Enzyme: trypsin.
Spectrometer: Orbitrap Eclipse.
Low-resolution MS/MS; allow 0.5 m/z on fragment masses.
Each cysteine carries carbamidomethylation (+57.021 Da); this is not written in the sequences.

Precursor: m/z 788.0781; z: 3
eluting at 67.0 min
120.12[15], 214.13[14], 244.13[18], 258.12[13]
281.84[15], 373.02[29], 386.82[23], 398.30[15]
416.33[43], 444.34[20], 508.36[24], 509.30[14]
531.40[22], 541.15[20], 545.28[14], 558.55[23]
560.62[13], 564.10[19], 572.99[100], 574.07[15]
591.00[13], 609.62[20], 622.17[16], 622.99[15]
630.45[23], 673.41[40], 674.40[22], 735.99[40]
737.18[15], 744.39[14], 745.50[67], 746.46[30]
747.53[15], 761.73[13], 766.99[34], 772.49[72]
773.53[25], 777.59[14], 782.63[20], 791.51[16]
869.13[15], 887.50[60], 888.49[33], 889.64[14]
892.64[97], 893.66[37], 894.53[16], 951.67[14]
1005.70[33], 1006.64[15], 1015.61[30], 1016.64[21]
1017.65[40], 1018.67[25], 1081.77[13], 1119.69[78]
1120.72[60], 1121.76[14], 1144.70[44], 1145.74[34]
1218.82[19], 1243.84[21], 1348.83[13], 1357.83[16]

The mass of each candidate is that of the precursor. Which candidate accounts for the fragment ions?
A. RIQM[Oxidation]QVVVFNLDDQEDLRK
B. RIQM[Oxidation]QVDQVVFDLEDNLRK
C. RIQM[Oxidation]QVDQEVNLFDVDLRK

C
Number of matched b and y ions: 11 for A, 11 for B and 26 for C.

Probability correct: 0.99
Labelled peaks:
416.33  y3
531.40  y4
630.45  y5
745.50  y6
892.64  y7
1005.70  y8
1119.69  y9
560.62  y9++
1218.82  y10
398.30  b3
545.28  b4
673.41  b5
772.49  b6
386.82  b6++
887.50  b7
1015.61  b8
508.36  b8++
1144.70  b9
572.99  b9++
1357.83  b11
735.99  b12++
564.10  y14+++ or b9-H2O++
120.12  immonium F
746.46  y6 iso1
773.53  b6 iso1
888.49  b7 iso1
893.66  y7 iso1
1006.64  y8 iso1
1016.64  b8 iso1
1120.72  y9 iso1
1145.74  b9 iso1